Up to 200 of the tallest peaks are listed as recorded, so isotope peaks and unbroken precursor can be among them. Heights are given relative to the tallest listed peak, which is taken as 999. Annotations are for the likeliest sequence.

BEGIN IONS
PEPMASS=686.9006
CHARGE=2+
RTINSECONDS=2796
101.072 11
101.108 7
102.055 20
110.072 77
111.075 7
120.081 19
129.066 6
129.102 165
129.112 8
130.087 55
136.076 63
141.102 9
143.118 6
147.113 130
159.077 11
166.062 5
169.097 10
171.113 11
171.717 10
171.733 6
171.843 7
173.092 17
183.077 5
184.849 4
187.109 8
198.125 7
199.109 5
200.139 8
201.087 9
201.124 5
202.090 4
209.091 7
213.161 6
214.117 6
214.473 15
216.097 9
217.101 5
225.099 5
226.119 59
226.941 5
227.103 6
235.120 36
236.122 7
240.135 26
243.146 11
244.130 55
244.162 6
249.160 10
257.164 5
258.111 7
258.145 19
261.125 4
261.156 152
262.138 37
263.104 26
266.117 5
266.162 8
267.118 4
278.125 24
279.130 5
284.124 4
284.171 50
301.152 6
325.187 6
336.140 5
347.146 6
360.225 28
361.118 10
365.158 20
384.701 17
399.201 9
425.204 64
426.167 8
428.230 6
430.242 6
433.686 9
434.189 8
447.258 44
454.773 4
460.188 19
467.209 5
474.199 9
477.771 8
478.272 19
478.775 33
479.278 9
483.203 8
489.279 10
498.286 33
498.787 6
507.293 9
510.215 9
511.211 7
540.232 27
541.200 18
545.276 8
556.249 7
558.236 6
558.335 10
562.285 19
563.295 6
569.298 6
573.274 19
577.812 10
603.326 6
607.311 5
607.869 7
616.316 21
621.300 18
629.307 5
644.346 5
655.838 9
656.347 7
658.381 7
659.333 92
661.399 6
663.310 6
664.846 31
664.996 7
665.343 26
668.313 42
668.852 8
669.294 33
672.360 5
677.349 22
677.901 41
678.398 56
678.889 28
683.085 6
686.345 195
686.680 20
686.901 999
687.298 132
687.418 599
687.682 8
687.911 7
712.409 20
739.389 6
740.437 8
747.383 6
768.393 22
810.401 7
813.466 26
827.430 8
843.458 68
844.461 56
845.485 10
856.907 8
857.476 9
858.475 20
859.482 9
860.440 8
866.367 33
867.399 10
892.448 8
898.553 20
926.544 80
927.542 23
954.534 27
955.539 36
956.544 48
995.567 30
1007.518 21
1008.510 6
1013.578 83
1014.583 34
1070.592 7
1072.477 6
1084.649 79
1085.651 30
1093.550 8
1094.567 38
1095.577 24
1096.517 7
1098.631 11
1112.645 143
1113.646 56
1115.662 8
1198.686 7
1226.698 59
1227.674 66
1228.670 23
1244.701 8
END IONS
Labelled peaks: y1 +K at 147.113; y2 +N at 261.156; y3 +V at 360.225; y4 +S at 447.258; y6 +TI at 661.399; y11 at 1115.662; y11^2+ at 558.335; y12^2+ +V at 607.869; y13^2+ +T at 658.381; b2 +GT at 159.077; b3 +V at 258.145; b8 at 712.409; b9 +T at 813.466; b10 +I at 926.544; b11 +S at 1013.578; b11^2+ at 507.293; b12 +V at 1112.645; b13 +N at 1226.698; y1-H2O at 129.102; y1-NH3 at 130.087; y2-H2O at 243.146; y2-NH3 at 244.130; y11-NH3 at 1098.631; b3-H2O at 240.135; b10-H2O^2+ at 454.773; b11-H2O at 995.567; b11-H2O^2+ at 498.286; a10 at 898.553; a12 at 1084.649; a13 at 1198.686; prec-H2O^2+ at 677.901; prec^2+ at 686.901; internal-VGG at 214.117; internal-SVN at 301.152; imm(K) at 101.108; imm(R) at 129.112; b11-H2O^2+ isotope at 498.787; prec-H2O^2+ isotope at 678.398; b10 isotope at 927.542; b11 isotope at 1014.583; a12 isotope at 1085.651; b12 isotope at 1113.646
Call: GTVGGRLATISVNK (prob. 99%)
Modifications: none; Error: +2.4 ppm; Share of listed intensity explained: 46%; Cleavages seen: 9 of 13; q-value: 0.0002; Source protein: Prenylcysteine oxidase 1-like (Pcyox1l, Q8C7K6); Position in protein: 61-74; Order not fixed by the main ion series: G4-A8

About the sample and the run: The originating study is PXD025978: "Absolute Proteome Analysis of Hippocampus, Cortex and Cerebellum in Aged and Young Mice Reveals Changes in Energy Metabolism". The sample under study is from Mus musculus. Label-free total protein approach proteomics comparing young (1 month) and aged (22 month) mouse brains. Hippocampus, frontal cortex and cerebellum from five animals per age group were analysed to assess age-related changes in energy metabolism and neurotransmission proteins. Recorded for this sample: strain: C57BL/10J; extract: SDS lysate, MED FASP LysC and trypsin digest. The digest was prepared with trypsin. Which instrument and fragmentation? Q Exactive HF and HCD.